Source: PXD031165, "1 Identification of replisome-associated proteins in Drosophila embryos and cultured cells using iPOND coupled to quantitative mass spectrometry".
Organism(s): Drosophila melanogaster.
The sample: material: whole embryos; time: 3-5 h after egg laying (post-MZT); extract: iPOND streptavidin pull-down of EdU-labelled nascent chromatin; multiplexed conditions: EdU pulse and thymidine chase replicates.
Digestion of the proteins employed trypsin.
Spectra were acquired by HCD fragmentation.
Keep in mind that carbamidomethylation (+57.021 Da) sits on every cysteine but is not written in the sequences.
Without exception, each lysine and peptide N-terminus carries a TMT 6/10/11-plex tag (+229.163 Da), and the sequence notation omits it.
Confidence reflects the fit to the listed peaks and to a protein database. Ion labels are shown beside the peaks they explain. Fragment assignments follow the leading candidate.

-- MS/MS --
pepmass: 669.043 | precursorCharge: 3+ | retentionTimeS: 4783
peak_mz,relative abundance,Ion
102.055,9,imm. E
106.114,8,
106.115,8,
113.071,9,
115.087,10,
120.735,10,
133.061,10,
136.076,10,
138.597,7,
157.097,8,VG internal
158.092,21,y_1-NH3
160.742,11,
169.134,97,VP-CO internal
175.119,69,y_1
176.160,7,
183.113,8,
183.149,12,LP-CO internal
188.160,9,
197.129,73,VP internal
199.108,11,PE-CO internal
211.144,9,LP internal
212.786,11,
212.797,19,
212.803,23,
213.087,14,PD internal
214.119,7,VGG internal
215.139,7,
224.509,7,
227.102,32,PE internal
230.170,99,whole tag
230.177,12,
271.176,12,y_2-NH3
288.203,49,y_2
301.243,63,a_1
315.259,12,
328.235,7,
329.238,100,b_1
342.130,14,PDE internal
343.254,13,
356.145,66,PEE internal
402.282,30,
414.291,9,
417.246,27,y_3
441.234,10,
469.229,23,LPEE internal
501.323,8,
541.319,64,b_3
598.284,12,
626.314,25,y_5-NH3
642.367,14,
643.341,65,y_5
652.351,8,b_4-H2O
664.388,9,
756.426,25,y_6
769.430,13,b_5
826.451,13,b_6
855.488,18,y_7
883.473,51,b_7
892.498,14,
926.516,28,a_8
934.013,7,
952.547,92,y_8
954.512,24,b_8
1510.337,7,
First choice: VPDEVGGAVPVLPEEIR 99%
Chemical formula: C87[13C]4H150N21[15N]O28; Bond coverage: 13 of 16; Order taken from the database: P2-D3, E4-V5, P13-E14